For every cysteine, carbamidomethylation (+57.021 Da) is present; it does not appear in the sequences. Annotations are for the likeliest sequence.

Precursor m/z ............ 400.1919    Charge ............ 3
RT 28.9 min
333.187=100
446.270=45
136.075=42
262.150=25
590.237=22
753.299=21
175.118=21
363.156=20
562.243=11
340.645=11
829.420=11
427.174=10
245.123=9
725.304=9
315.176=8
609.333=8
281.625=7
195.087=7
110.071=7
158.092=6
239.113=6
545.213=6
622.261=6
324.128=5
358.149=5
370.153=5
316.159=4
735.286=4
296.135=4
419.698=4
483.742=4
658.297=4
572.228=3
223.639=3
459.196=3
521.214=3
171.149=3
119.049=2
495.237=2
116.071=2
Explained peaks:
y1: 175.118
y2: 262.150
y3: 333.187
y4: 446.270
y4²⁺: 223.639
y5: 609.333
y7: 829.420
y8²⁺: 483.742
b3: 370.153
b4: 427.174
b5: 590.237
b6: 753.299
y1-NH3: 158.092
y2-NH3: 245.123
y3-H2O: 315.176
y3-NH3: 316.159
b5-H2O: 572.228
b6-H2O: 735.286
a5: 562.243
a6: 725.304
HG internal: 195.087
TH internal: 239.113
THG internal: 296.135
HGY internal: 358.149
THGY internal: 459.196
HGYY internal: 521.214
immonium H: 110.071
immonium Y: 136.075
First choice: MTHGYYLASR
P(correct): 99%
Competing matches: none close
Modified residues: none
Theoretical neutral mass: 1197.5601 Da
Mass error: -5.2 ppm
Intensity explained: 85%
Bonds covered: 8 of 9
Observed mass: 1197.554 Da
Stretches of unproven order: M1-T2

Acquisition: The sample was sourced from Homo sapiens. The peptides come from proteins digested with trypsin. Frag. method: HCD.